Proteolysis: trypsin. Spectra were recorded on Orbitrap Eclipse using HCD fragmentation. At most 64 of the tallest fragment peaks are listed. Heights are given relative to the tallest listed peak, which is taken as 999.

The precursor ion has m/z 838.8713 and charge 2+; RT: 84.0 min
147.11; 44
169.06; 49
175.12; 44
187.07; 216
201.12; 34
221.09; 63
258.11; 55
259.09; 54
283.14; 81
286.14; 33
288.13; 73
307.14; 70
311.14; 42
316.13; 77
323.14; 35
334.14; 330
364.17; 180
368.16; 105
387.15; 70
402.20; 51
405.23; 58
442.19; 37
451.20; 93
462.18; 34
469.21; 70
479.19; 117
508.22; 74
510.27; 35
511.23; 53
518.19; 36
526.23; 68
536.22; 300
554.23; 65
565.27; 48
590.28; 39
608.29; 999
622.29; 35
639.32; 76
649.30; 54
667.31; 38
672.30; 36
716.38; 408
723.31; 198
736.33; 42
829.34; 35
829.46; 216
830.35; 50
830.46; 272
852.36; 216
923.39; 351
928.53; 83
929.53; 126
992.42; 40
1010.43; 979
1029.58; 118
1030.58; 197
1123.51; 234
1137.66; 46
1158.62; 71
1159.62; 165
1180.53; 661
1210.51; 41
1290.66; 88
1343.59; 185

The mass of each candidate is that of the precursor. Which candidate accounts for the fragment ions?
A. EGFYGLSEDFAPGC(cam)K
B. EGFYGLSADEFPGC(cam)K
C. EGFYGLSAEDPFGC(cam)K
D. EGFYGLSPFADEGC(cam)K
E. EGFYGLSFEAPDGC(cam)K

C. Series b and y, matched ions: 13 for A, 15 for B, 17 for C, 13 for D and 14 for E.

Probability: 99%
Fragment annotation: {"608.29": "y5", "1010.43": "y9", "1180.53": "y11", "923.39": "y8", "334.14": "b3", "536.22": "b5-H2O", "1123.51": "y10", "852.36": "y7", "187.07": "b2", "723.31": "y6", "1343.59": "y12", "364.17": "y3", "479.19": "b4-H2O", "368.16": "int(GFY)", "283.14": "int(FY-CO)", "316.13": "b3-H2O", "639.32": "a6", "307.14": "y2", "526.23": "a5", "554.23": "b5", "221.09": "int(YG)", "649.30": "b6-H2O", "511.23": "y4", "830.35": "precursor-NH3^2", "169.06": "b2-H2O", "147.11": "y1", "311.14": "int(FY)", "736.33": "b7-H2O", "992.42": "y9-H2O", "667.31": "b6", "672.30": "y12^2", "462.18": "int(PFGC(cam))", "201.12": "int(LS)"}
Probable co-eluting peptide: GAEEMETVIPVDVMR (2+), giving y1 175.12, b3 258.11, b4 387.15, y3 405.23, b5 518.19, y6 716.38, y7 829.46, y8 928.53, y9 1029.58, y10 1158.62